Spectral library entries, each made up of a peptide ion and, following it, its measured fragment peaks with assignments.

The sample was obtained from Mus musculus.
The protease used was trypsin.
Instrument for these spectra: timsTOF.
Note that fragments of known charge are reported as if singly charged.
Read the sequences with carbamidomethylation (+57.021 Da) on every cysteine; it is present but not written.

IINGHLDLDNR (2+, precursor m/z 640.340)
101.071 : 276
102.055 : 260
110.072 : 423 "imm H"
112.051 : 114
120.081 : 786
129.066 : 118
129.102 : 875
130.066 : 51
130.087 : 468
133.043 : 87
136.062 : 61
136.076 : 314
141.102 : 75
143.082 : 66
143.118 : 235
147.113 : 845
152.057 : 135
155.082 : 96
159.092 : 134
166.086 : 56
169.097 : 90
171.077 : 188
171.113 : 63
173.092 : 212
173.129 : 139
175.119 : 244 "y1"
183.113 : 79
185.092 : 71
187.144 : 58
189.102 : 52
195.074 : 64
197.128 : 146
198.088 : 55
199.071 : 70
199.107 : 56
199.181 : 369 "a2"
200.139 : 54
201.087 : 230
201.124 : 144
202.084 : 55
204.134 : 62
207.113 : 130
212.103 : 137
213.087 : 79
214.155 : 58
215.139 : 268
216.098 : 123
217.082 : 92
218.150 : 99
226.119 : 56
227.175 : 108 "b2"
228.135 : 66
228.171 : 55
230.114 : 105
235.108 : 140
237.123 : 59
240.098 : 149
240.134 : 84
244.166 : 111
246.181 : 364
258.107 : 123
289.162 : 431 "y2"
300.135 : 189
304.161 : 56
312.192 : 661
326.169 : 56
329.181 : 61
430.241 : 232 "b8-17^2"
502.306 : 157
517.277 : 96 "y4"
530.322 : 116
583.805 : 78 "y10^2"
610.285 : 88
630.827 : 149
631.337 : 71 "prec-18^2"
632.301 : 127 "y5"
645.353 : 215
731.345 : 57
745.385 : 220 "y6"
794.378 : 112
816.388 : 277
848.443 : 55
857.344 : 56
857.508 : 143
867.493 : 113
882.445 : 194 "y7"
901.478 : 65
929.477 : 269
935.490 : 51
939.465 : 85 "y8"
940.555 : 115
1009.570 : 241
1021.515 : 229
1021.525 : 53
1053.504 : 317 "y9"
1138.617 : 69
1156.637 : 162
1174.648 : 999
1243.611 : 61
1499.623 : 64
Estimated confidence: secure

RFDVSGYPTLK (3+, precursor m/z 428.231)
91.055 : 63
98.984 : 36
99.092 : 11
101.072 : 21
110.072 : 51
112.087 : 16 "imm R-17"
119.050 : 15
120.081 : 141 "imm F"
129.102 : 175 "y1-18"
130.065 : 15
130.086 : 70 "y1-17"
136.076 : 999 "imm Y"
143.118 : 35
147.113 : 136 "y1"
156.076 : 12
159.091 : 20
169.097 : 20
170.060 : 18
171.113 : 21 "int PT-28"
173.128 : 22
175.119 : 48
181.097 : 119 "int PT-18"
187.143 : 19 "int TL-28"
193.097 : 56
197.165 : 22
199.108 : 92 "int PT"
199.181 : 39
201.123 : 27
215.139 : 19 "int TL"
229.651 : 24 "y4^2"
235.145 : 18
260.197 : 115 "y2"
294.150 : 23 "b5-18^2"
294.181 : 54 "int PTL-18"
304.175 : 27 "b2"
312.191 : 21 "int PTL"
347.219 : 22
361.245 : 69 "y3"
368.274 : 98
371.227 : 31
410.295 : 389
419.204 : 686 "b3"
440.287 : 60 "y4-18"
458.298 : 372 "y4"
518.272 : 135 "b4"
587.288 : 16 "b5-18"
589.297 : 13
634.330 : 50 "a6"
644.312 : 18 "b6-18"
662.325 : 225 "b6"
678.380 : 57 "y6"
765.414 : 33 "y7"
Estimated confidence: secure

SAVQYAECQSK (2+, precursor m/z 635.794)
88.040 : 54
101.072 : 266 "imm Q"
101.108 : 43 "imm K"
102.056 : 86 "imm E"
110.072 : 385
117.103 : 115
119.082 : 75
120.081 : 121
127.087 : 192
129.102 : 999 "y1-18"
130.086 : 183 "y1-17"
131.082 : 228 "a2"
132.077 : 204
133.043 : 93 "imm C(cam)"
133.061 : 44
136.076 : 162 "imm Y"
141.103 : 39
143.118 : 141
147.113 : 493 "y1"
155.118 : 39
156.078 : 36
157.098 : 35
158.093 : 48
159.077 : 556 "b2"
171.112 : 73
175.119 : 246
177.103 : 53
195.077 : 44
200.139 : 67
201.088 : 62
211.108 : 104
212.104 : 63
213.123 : 171
215.139 : 129
216.100 : 41
218.151 : 59
226.119 : 95
228.134 : 928
230.113 : 111
234.145 : 88 "y2"
240.136 : 50 "b3-18"
242.186 : 154
243.136 : 57
244.130 : 112
244.165 : 130
246.175 : 56
247.110 : 49
258.145 : 298 "b3"
262.141 : 318
275.080 : 163
275.169 : 91
289.099 : 63
330.183 : 43
344.195 : 37 "y3-18"
345.177 : 53 "y3-17"
357.211 : 40
358.120 : 39
362.205 : 74 "y3"
371.230 : 42
375.203 : 79
376.164 : 105
377.142 : 64
386.206 : 73 "b4"
391.201 : 53
404.231 : 49
409.209 : 524
414.718 : 43
426.198 : 109
444.211 : 77
473.206 : 44
490.228 : 130
498.216 : 209 "y8-18^2"
498.710 : 102 "y8-17^2"
503.300 : 50
504.241 : 48
506.227 : 76
522.233 : 267 "y4"
523.251 : 258
549.232 : 60
563.219 : 83
571.778 : 104
614.257 : 97
618.335 : 89
619.312 : 91
627.286 : 177
627.774 : 46
631.355 : 66
651.276 : 209 "y5"
722.314 : 412 "y6"
732.403 : 181
828.420 : 357
855.470 : 95
885.377 : 772 "y7"
895.466 : 190
899.460 : 83
995.435 : 39
996.433 : 207
997.423 : 59
1013.431 : 142 "y8"
1143.436 : 198
Estimated confidence: probable